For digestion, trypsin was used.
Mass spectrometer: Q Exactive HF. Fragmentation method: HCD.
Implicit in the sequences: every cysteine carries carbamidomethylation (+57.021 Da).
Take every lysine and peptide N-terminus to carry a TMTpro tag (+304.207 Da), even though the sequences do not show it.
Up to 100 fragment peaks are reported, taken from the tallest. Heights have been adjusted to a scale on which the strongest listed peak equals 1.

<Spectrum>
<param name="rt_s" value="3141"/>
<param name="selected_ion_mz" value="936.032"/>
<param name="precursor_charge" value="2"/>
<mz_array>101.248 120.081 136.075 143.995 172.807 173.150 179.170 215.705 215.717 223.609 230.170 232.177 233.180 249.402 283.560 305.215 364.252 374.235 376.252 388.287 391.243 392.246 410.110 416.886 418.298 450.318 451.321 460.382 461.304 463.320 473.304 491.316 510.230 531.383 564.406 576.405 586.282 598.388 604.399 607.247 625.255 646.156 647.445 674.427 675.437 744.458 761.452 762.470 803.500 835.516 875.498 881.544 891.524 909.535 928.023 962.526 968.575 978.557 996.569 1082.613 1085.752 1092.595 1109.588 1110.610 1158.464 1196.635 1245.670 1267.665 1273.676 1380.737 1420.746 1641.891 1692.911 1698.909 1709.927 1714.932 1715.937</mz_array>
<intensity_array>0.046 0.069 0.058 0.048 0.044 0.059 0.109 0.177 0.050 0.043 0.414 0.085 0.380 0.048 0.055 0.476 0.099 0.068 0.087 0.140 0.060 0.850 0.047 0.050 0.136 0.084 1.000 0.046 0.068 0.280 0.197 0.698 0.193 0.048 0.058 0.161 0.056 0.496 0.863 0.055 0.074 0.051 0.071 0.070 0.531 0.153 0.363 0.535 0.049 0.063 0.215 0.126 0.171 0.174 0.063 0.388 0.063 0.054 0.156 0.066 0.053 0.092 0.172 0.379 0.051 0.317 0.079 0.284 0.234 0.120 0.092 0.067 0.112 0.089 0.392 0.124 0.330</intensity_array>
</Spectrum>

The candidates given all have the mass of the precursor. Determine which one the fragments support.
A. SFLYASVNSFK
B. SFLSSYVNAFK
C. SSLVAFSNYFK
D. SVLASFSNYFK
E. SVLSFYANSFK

D; SVLASFSNYFK. A count of matched b and y ions gives 5 for A, 5 for B, 13 for C, 18 for D and 9 for E.

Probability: 99%
Matched peaks:
451.321,y1
598.388,y2
761.452,y3
875.498,y4
962.526,y5
1109.588,y6
1196.635,y7
1267.665,y8
392.246,b1
491.316,b2
604.399,b3
675.437,b4
762.470,b5
909.535,b6
996.569,b7
1110.610,b8
1273.676,b9
1420.746,b10
473.304,b2-18
744.458,b5-18
891.524,b6-18
978.557,b7-18
1092.595,b8-18
364.252,a1
463.320,a2
576.405,a3
647.445,a4
881.544,a6
968.575,a7
1082.613,a8
120.081,imm. F
136.075,imm. Y
305.215,tag ion